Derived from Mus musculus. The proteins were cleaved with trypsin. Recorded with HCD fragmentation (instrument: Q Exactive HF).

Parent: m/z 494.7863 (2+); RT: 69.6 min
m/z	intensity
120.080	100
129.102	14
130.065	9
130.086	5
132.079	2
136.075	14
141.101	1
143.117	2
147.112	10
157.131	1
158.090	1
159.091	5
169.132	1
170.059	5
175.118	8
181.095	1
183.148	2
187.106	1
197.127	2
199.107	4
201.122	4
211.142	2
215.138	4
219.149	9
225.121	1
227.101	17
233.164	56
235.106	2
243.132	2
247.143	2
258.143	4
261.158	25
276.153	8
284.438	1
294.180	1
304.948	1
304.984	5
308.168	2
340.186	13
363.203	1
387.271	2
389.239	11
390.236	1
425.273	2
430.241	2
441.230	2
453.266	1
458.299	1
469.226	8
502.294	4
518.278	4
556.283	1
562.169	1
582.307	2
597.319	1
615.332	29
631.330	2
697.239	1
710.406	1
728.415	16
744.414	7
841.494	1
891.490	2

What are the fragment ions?
120.080 imm. F, 233.164 a2, 615.332 y5, 261.158 b2, 227.101 PE internal, 728.415 y6, 129.102 y1-H2O, 340.186 LPE internal, 389.239 y3, 147.112 y1, 469.226 PELE internal, 276.153 y2, 130.086 y1-NH3, 518.278 y4, 258.143 y2-H2O, 199.107 PE-CO internal, 215.138 EL-CO internal, 211.142 LP internal, 183.148 LP-CO internal, 243.132 EL internal, 308.168 y5++, 453.266 LLPE internal, 710.406 y6-H2O, 597.319 y5-H2O, 225.121 EL-H2O internal, 841.494 y7

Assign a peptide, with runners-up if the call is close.
FLLPELEK
Est. probability: 0.99

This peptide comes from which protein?
FYVE, RhoGEF and PH domain-containing protein 1 (Fgd1, P52734), residues 434 to 441 (other genes whose proteins hold it: 1).

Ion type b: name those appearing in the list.
b2.

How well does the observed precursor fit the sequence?
-6.1 ppm, based on a calculated m/z of 494.7893.

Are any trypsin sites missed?
None.